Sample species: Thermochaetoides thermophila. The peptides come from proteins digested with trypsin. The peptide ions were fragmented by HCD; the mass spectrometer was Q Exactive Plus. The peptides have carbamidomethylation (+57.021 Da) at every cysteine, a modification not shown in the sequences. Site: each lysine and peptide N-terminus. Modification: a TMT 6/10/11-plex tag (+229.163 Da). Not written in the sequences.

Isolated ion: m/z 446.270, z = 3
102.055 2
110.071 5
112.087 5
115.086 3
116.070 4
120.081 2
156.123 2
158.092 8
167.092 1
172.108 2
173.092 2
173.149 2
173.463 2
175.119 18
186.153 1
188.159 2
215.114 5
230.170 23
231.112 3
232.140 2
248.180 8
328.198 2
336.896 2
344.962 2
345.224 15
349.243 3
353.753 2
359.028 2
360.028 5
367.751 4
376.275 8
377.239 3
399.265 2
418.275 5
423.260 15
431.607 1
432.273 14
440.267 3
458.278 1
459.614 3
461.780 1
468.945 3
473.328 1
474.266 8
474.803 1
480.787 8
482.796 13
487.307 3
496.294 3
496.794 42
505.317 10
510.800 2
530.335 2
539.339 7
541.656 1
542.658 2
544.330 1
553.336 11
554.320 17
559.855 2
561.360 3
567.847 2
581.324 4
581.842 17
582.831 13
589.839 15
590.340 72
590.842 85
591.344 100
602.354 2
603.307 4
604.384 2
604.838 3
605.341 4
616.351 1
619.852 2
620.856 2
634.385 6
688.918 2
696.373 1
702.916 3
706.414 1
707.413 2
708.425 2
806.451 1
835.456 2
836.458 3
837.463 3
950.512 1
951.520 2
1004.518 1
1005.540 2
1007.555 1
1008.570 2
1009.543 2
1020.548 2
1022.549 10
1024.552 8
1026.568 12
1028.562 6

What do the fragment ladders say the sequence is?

Precursor: m/z 446.270; charge: 3+; neutral mass: 1335.788 Da.

In the y series, reading runs from the C-terminus and begins at water plus a proton (19.018):
y1 175.119: +156.101 = R
y2 232.140: +57.021 = G
y3 345.224: +113.084 = L/I
y4 474.266: +129.042 = E
y5 603.307: +129.041 = E
Subtracting the last y ion from MH+: 733.49 = a mass that would fit F + K(+229.16), after taking off the terminal +229.16

That gives [gap 733.49]EELGR; these steps do not settle the rest. Any L could be I.

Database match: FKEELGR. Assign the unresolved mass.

Gap 733.49 -> (tmt)-FK(tmt) (733.489)
The whole peptide comes to 1335.792 Da, against 1335.788 measured.

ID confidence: very high
Annotated peaks: imm. E = 102.06; imm. R-NH3 = 112.09; imm. F = 120.08; y1-NH3 = 158.09; y1 = 175.12; y2-NH3 = 215.11; intact tag = 230.17; y2 = 232.14; y3-NH3 = 328.20; y3 = 345.22; a1 = 349.24; b2 2+ = 367.75; b1 = 377.24; b3 2+ = 432.27; precursor-H2O 3+ = 440.27; y4 = 474.27; y6 2+ = 480.79; b4 2+ = 496.79; b5-H2O 2+ = 544.33; b5 2+ = 553.34; b6 2+ = 581.84; y5 = 603.31; int KEE = 616.35